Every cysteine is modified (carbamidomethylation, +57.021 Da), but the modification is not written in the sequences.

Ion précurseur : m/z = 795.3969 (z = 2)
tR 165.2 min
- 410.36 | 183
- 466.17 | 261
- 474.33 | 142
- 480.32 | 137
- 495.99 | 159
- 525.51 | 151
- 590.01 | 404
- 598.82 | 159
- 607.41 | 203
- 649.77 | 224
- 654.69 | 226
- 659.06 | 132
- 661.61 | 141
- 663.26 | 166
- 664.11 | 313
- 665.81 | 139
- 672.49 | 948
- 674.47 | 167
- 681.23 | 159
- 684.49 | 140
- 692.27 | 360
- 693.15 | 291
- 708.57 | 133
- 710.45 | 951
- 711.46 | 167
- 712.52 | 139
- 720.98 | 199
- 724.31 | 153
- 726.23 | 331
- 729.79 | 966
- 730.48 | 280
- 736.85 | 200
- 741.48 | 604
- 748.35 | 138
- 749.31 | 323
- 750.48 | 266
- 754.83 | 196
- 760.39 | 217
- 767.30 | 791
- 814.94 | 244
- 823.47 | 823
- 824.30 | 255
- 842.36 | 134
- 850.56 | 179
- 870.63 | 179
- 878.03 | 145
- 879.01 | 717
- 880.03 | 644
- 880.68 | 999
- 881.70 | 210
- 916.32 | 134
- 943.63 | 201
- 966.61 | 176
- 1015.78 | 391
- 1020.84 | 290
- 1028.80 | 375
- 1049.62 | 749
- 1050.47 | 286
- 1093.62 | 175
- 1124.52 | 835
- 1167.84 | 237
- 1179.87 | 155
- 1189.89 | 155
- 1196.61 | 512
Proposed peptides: {"ITHNPFGPGQFFDL": 0.99}
Modifications: none
Molecular formula: C76H104N18O20
Calculated monoisotopic mass: 1588.7674 Da
Precursor mass error: +7.4 ppm
Intensity explained: 41%
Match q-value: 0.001
Source protein: Galectin-4 (LGALS4, P56470)
Termini: one end was not made by the enzyme
Residues whose order the peaks leave open: I1-N4, P5-F6, G9-Q10, D13-L14
Peak labels:
- 410.36 | 183 n/a
- 466.17 | 261 b4
- 474.33 | 142 n/a
- 480.32 | 137 n/a
- 495.99 | 159 n/a
- 525.51 | 151 n/a
- 590.01 | 404 n/a
- 598.82 | 159 n/a
- 607.41 | 203 n/a
- 649.77 | 224 n/a
- 654.69 | 226 n/a
- 659.06 | 132 n/a
- 661.61 | 141 n/a
- 663.26 | 166 n/a
- 664.11 | 313 n/a
- 665.81 | 139 n/a
- 672.49 | 948 b12^2
- 674.47 | 167 n/a
- 681.23 | 159 n/a
- 684.49 | 140 n/a
- 692.27 | 360 b6-18
- 693.15 | 291 n/a
- 708.57 | 133 n/a
- 710.45 | 951 b6
- 711.46 | 167 b6 isotope
- 712.52 | 139 n/a
- 720.98 | 199 n/a
- 724.31 | 153 n/a
- 726.23 | 331 y6
- 729.79 | 966 n/a
- 730.48 | 280 n/a
- 736.85 | 200 n/a
- 741.48 | 604 n/a
- 748.35 | 138 n/a
- 749.31 | 323 n/a
- 750.48 | 266 n/a
- 754.83 | 196 n/a
- 760.39 | 217 n/a
- 767.30 | 791 b7
- 814.94 | 244 n/a
- 823.47 | 823 y7
- 824.30 | 255 y7 isotope
- 842.36 | 134 n/a
- 850.56 | 179 n/a
- 870.63 | 179 n/a
- 878.03 | 145 n/a
- 879.01 | 717 n/a
- 880.03 | 644 n/a
- 880.68 | 999 y8
- 881.70 | 210 y8 isotope
- 916.32 | 134 n/a
- 943.63 | 201 n/a
- 966.61 | 176 n/a
- 1015.78 | 391 n/a
- 1020.84 | 290 n/a
- 1028.80 | 375 n/a
- 1049.62 | 749 b10
- 1050.47 | 286 b10 isotope
- 1093.62 | 175 n/a
- 1124.52 | 835 y10
- 1167.84 | 237 n/a
- 1179.87 | 155 n/a
- 1189.89 | 155 n/a
- 1196.61 | 512 b11

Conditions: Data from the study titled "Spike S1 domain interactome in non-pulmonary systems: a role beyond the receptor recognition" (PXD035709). Organism of origin: Homo sapiens. Proteolysis: trypsin. Fragmentation by CID; spectra measured on LTQ. Fragments were measured at unit resolution, so match them within 0.5 m/z.